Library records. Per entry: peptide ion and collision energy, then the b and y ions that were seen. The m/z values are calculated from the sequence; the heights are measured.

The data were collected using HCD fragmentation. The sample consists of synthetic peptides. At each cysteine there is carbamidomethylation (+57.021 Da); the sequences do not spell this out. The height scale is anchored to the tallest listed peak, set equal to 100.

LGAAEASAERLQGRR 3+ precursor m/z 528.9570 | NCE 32
171.113 41 b2
175.119 38 y1
242.150 23 b3
313.187 2 b4
393.246 6 y6^2
442.230 2 b5
457.768 1 y7^2
493.286 4 y8^2
516.300 1 y4
536.802 22 y9^2
572.321 46 y10^2
636.842 50 y11^2
672.361 49 y12^2
705.876 3 b14^2
707.879 34 y13^2
736.390 100 y14^2

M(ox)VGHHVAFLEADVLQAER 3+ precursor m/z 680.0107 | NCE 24
175.119 6 y1
304.162 6 y2
308.674 4 y5^2
339.163 3 b6^2
358.208 3 y6^2
374.682 23 b7^2
375.199 19 y3
448.216 41 b8^2
451.241 3 y8^2
503.257 42 y4
504.758 29 b9^2
569.279 72 b10^2
572.304 2 y10^2
578.250 5 b5
604.798 35 b11^2
616.341 69 y5
662.311 100 b12^2
677.319 10 b6
711.845 31 b13^2
715.410 20 y6
748.356 16 b7
768.387 8 b14^2
830.437 40 y7
832.417 9 b15^2
867.935 3 b16^2
867.950 3 y15^2
895.424 21 b8
901.474 50 y8
1008.508 13 b9
1030.516 31 y9
1137.551 5 b10
1143.600 6 y10
1323.615 5 b12

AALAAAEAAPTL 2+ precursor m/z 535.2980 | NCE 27
132.102 20 y1
143.081 9 b2
233.150 14 y2
256.166 32 b3
327.203 22 b4
330.202 100 y3
398.240 18 b5
401.239 12 y4
469.277 12 b6
472.277 2 y5
598.320 20 b7
601.319 4 y6
669.357 25 b8
672.356 3 y7
740.394 18 b9
743.393 2 y8
814.430 2 y9
837.446 1 b10
938.494 2 b11

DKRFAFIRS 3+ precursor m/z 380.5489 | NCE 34
106.050 5 y1
188.121 2 y3^2
200.619 9 b3^2
244.129 1 b2
261.655 13 y4^2
262.151 35 y2
274.153 5 b4^2
297.174 1 y5^2
309.672 5 b5^2
370.708 1 y6^2
375.235 100 y3
383.206 11 b6^2
400.230 12 b3
439.748 3 b7^2
448.759 64 y7^2
512.806 26 y8^2
517.798 24 b8^2
522.303 75 y4
547.299 3 b4
593.341 17 y5
618.336 6 b5
740.409 7 y6
765.404 3 b6
878.488 1 b7

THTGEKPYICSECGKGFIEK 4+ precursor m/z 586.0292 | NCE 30
147.113 32 y1
239.114 100 b2
276.155 10 y2
340.162 13 b3
376.190 2 b7^2
389.239 7 y3
389.727 4 y7^2
397.183 3 b4
457.722 9 b8^2
469.742 15 y8^2
514.264 6 b9^2
526.226 17 b5
534.263 3 y9^2
563.265 33 y14^3
577.779 22 y10^2
583.596 2 b15^3
593.329 19 y5
602.603 2 b16^3
605.964 5 y15^3
637.795 3 b11^2
651.626 5 b17^3
654.321 8 b6
657.794 29 y11^2
667.985 25 y17^3
689.320 6 b18^3
701.668 92 y18^3
714.336 22 y12^2
732.335 5 b19^3
747.354 4 y19^3
782.332 4 b13^2
795.868 13 y13^2
844.395 42 y14^2
908.442 5 y15^2
914.437 5 b8
938.476 9 y8
976.935 2 b17^2
1067.519 3 y9
1154.551 5 y10
1314.582 4 y11

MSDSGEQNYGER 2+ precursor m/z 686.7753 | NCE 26
175.119 17 y1
219.080 46 b2
304.162 7 y2
334.107 33 b3
361.183 55 y3
383.678 4 y6^2
421.139 21 b4
476.710 6 y8^2
478.160 6 b5
520.226 11 y9^2
524.246 30 y4
577.739 14 y10^2
607.203 10 b6
621.255 30 y11^2
638.289 49 y5
735.261 10 b7
766.348 73 y6
849.304 5 b8
895.390 34 y7
952.412 100 y8
1012.368 8 b9
1039.444 76 y9
1154.471 87 y10
1198.432 3 b11
1241.503 61 y11